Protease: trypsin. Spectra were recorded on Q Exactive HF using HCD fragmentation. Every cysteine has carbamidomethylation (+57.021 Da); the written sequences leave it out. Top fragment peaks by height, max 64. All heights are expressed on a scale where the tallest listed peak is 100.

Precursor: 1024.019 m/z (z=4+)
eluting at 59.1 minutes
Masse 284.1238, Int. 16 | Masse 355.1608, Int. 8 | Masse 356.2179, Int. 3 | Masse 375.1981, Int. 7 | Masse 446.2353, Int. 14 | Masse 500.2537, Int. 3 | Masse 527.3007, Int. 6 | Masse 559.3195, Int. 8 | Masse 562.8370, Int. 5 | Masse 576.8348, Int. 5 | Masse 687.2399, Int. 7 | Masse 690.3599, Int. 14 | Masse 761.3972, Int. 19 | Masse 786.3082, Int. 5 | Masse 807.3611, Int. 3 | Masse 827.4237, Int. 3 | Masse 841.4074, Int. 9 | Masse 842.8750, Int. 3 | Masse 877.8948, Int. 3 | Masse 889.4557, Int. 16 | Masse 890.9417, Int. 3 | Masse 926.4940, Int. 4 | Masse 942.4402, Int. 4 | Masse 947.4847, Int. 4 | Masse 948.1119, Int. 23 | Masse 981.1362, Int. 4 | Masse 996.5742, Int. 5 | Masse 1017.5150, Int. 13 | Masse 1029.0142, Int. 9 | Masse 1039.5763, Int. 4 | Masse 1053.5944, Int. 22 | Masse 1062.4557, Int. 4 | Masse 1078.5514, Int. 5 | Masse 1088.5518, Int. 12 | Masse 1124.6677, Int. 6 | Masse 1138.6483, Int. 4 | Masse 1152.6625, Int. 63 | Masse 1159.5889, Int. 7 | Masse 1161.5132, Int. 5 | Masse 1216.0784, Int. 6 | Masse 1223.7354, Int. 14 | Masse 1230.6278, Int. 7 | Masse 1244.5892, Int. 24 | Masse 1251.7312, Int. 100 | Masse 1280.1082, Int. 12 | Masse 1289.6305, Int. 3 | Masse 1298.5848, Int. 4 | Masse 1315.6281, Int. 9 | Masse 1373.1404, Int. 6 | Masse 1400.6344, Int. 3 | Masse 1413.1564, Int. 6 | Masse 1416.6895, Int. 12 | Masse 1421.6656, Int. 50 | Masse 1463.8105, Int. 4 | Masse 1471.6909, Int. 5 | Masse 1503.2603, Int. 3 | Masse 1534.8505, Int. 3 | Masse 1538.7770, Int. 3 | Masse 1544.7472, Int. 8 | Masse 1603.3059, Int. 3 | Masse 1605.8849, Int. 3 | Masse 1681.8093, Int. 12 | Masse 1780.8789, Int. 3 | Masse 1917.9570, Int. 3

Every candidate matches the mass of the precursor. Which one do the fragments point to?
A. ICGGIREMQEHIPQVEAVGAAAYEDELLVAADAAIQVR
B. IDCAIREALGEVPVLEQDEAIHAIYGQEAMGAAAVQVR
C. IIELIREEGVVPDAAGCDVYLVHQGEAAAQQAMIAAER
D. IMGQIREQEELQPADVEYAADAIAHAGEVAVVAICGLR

Best fit: C

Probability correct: 99%
Peak annotations: 375.1981 (y3+ +AER) | 446.2353 (y4+ +A) | 559.3195 (y5+ +I) | 690.3599 (y6+ +M) | 761.3972 (y7+ +A) | 889.4557 (y8+ +Q) | 1017.5150 (y9+ +Q) | 1088.5518 (y10+ +A) | 1159.5889 (y11+ +A) | 1230.6278 (y12+ +A) | 1416.6895 (y14+ +GE) | 1544.7472 (y15+ +Q) | 1681.8093 (y16+ +H) | 841.4074 (y16++) | 1780.8789 (y17+ +V) | 890.9417 (y17++) | 947.4847 (y18++ +L) | 1029.0142 (y19++ +Y) | 1078.5514 (y20++ +V) | 1216.0784 (y22++ +CD) | 1244.5892 (y23++ +G) | 1280.1082 (y24++ +A) | 1315.6281 (y25++ +A) | 1373.1404 (y26++ +D) | 1421.6656 (y27++ +P) | 948.1119 (y27+++) | 981.1362 (y28+++ +V) | 1289.6305 (y36+++) | 356.2179 (b3+ +IIE) | 996.5742 (b8+) | 1053.5944 (b9+ +G) | 527.3007 (b9++) | 1152.6625 (b10+ +V) | 576.8348 (b10++) | 1251.7312 (b11+ +V) | 1463.8105 (b13+ +PD) | 1534.8505 (b14+ +A) | 1605.8849 (b15+ +A) | 1503.2603 (b28++) | 1538.7770 (b29++ +A) | 500.2537 (y9-H2O++) | 1413.1564 (y27-NH3++) | 1124.6677 (a10+) | 1223.7354 (a11+) | 284.1238 (PDA internal) | 355.1608 (PDAA internal)